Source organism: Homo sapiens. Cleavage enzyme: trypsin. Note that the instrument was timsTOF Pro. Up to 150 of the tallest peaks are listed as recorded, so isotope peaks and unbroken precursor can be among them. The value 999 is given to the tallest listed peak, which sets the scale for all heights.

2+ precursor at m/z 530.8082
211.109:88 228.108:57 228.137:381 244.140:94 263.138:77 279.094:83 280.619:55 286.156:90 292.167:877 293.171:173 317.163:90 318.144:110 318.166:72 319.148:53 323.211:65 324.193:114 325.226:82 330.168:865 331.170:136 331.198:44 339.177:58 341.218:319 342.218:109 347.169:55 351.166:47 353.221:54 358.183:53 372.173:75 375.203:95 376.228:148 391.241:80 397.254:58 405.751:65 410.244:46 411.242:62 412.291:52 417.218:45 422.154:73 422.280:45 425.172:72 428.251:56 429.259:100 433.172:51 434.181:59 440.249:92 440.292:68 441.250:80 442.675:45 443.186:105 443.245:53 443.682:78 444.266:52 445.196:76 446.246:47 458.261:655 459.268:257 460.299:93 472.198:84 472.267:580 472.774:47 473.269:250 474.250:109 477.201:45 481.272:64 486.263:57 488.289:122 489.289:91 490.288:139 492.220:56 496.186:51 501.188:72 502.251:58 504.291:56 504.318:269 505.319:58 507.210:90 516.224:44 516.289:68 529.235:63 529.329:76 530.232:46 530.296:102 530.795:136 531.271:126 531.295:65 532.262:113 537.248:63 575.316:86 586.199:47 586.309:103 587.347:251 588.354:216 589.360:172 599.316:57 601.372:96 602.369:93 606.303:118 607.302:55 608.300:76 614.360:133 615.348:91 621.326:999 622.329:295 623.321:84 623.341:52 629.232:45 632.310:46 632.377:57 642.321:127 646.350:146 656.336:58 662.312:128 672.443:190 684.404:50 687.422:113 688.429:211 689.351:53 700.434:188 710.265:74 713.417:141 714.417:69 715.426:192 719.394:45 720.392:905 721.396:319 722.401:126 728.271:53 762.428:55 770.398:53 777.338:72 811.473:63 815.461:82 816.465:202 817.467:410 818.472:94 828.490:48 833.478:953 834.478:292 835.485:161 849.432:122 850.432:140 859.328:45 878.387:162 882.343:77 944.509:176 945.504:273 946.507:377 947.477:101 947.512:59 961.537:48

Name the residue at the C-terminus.
D (aspartate).

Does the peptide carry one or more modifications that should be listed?
None.

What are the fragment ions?
330.17 y_3; 458.26 y_4; 621.33 y_5; 720.39 y_6; 833.48 y_7; 961.54 y_8; 481.27 y_8²⁺; 228.14 b_2; 341.22 b_3; 440.29 b_4; 828.49 b_7; 440.25 y_4-H2O; 815.46 y_7-H2O; 816.47 y_7-NH3; 944.51 y_8-NH3; 472.27 y_8-H2O²⁺; 211.11 b_2-NH3; 323.21 b_3-H2O; 324.19 b_3-NH3; 422.28 b_4-H2O; 811.47 b_7-NH3; 405.75 b_7-H2O²⁺; 412.29 a_4; 263.14 int(VY); 292.17 int(YK); 325.23 int(KPV); 488.29 int(VYKP); 504.32 int(IVYK); 293.17 int(YK) iso1; 331.17 y_3 iso1; 342.22 b_3 iso1; 459.27 y_4 iso1; 505.32 int(IVYK) iso1; 622.33 y_5 iso1; 721.40 y_6 iso1; 722.40 y_6 iso2; 834.48 y_7 iso1; 835.49 y_7 iso2

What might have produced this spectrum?
VQIVYKPVD [confident]

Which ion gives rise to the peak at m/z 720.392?
The ion at m/z 720.392 is y_6, corresponding to the last 6 residues (VYKPVD), charge 1+.

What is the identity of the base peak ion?
The ion y_5 accounts for m/z 621.326: the last 5 residues (YKPVD), charge 1+.